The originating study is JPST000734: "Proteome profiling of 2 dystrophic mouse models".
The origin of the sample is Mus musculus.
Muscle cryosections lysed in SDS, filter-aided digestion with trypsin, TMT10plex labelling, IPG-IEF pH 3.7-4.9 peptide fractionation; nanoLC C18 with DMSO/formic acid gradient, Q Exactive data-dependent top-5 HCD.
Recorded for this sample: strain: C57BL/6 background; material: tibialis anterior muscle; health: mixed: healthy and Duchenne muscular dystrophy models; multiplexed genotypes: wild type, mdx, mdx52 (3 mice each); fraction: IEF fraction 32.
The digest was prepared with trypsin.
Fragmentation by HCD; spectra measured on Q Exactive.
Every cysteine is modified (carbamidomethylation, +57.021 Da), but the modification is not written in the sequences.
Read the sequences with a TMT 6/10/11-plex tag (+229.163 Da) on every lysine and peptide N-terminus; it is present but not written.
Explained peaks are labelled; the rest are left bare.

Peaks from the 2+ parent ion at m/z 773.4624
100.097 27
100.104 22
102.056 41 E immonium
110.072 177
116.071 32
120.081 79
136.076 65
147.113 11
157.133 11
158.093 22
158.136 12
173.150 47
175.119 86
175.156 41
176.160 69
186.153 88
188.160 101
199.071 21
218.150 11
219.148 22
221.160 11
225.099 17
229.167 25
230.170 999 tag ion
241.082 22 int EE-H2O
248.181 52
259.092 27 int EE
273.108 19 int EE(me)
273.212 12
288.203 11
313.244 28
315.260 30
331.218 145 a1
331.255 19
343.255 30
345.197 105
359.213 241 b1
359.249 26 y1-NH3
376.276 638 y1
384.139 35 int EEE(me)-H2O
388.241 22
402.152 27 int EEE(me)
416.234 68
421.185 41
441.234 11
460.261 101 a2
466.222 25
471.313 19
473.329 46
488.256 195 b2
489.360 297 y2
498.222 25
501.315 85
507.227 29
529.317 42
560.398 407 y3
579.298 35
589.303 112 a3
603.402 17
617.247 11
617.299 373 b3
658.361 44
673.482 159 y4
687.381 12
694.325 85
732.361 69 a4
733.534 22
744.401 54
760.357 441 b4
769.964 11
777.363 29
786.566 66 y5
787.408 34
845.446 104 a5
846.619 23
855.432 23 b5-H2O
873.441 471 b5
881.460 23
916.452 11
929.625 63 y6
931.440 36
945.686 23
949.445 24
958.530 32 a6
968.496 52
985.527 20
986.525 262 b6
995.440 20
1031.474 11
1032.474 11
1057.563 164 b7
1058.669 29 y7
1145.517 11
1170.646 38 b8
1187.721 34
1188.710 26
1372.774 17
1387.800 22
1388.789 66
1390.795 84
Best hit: EEEE(me)LIALK 0.90
Mods: methylation on E4
Theoretical neutral mass: 1544.9067 Da
Mass error: +2.3 ppm
Share of listed intensity explained: 69%
Backbone bonds with an ion: 8 of 8
Precursor neutral mass: 1544.910 Da